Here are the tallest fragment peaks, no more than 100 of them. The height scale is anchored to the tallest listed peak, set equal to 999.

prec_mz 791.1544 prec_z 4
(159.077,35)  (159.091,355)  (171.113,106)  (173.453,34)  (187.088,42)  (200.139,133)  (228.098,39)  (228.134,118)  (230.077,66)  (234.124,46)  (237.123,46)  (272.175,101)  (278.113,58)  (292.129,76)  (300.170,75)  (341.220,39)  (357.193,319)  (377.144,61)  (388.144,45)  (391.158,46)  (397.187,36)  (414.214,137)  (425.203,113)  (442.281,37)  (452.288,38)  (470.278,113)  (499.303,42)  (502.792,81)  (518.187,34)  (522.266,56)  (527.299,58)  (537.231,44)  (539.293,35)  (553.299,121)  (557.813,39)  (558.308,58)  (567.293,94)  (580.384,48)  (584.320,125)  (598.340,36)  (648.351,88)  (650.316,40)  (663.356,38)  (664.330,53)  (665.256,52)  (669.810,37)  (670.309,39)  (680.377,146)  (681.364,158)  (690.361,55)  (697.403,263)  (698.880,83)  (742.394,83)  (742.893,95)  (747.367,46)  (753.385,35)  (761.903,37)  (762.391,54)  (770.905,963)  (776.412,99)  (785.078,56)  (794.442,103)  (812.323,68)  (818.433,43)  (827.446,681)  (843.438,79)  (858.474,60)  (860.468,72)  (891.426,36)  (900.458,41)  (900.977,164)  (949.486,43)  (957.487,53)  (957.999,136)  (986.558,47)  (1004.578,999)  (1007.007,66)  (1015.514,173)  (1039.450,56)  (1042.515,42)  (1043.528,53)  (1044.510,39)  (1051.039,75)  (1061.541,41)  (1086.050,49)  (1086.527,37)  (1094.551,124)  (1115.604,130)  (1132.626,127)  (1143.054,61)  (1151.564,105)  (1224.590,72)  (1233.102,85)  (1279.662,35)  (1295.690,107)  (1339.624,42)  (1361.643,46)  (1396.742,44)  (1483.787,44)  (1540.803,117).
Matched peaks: {"1004.58": "y8", "770.91": "y13^2", "827.45": "y14^2", "159.09": "W immonium", "357.19": "b3", "697.40": "b6", "1015.51": "y17^2", "900.98": "y15^2", "681.36": "y5", "680.38": "b6-NH3", "414.21": "int. WLN", "958.00": "y16^2", "200.14": "int. LN-CO", "1115.60": "y9-NH3", "1132.63": "y9", "584.32": "b5", "1094.55": "y19^2", "553.30": "y4", "228.13": "int. LN", "1540.80": "y13", "470.28": "b4", "425.20": "y3", "1295.69": "y10", "171.11": "b2", "1151.56": "y20^2", "794.44": "y6", "272.18": "int. WL-CO", "742.89": "y12^2 iso1", "567.29": "b5-NH3", "648.35": "y10^2", "1233.10": "y21^2", "698.88": "y11^2", "742.39": "y12^2", "502.79": "y8^2", "843.44": "b7-NH3", "292.13": "int. YQ", "1051.04": "y18^2", "300.17": "int. WL", "860.47": "b7", "1224.59": "y21-NH3^2", "1007.01": "y17-NH3^2", "230.08": "int. DN", "377.14": "int. DNF", "1143.05": "y20-NH3^2", "527.30": "int. WLNI", "558.31": "y9-NH3^2", "278.11": "int. YN", "690.36": "y11-NH3^2", "762.39": "y13-NH3^2", "957.49": "b8-NH3", "664.33": "y5-NH3", "1043.53": "b9-H2O", "1086.05": "y19-NH3^2", "580.38": "int. PLLQK", "986.56": "y8-H2O", "1361.64": "b12", "388.14": "int. NSAD", "1483.79": "y12", "1396.74": "y11", "818.43": "y14-H2O^2", "949.49": "y16-NH3^2", "1042.52": "y18-NH3^2", "1061.54": "b9", "341.22": "int. LNI", "1044.51": "b9-NH3", "557.81": "y9-H2O^2", "452.29": "int. QPLL", "761.90": "y13-H2O^2", "442.28": "a4", "159.08": "int. SA"}
Match: AVWLNIYNSADNFLGSTYQPLLQKYDK [very strong]
Mods: none | Molecular formula: C147H217N35O43 | Monoisotopic mass: 3160.5870 Da | Cleavages seen: 22 of 26 | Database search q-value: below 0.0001 | Protein match: Sugar-binding protein (WMQ36_28055, A0ABV1DFM2) | Residues: 76-102 | Species: Enterocloster hominis | Observed mass: 3160.588 Da

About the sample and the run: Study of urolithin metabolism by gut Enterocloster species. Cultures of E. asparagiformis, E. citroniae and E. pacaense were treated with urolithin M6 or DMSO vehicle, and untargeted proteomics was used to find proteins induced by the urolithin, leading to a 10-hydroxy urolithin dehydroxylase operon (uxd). The sample: material: cell lysate; treatment: vehicle (DMSO); time: 4 h. The protease used was trypsin. Spectra were acquired on Orbitrap Fusion.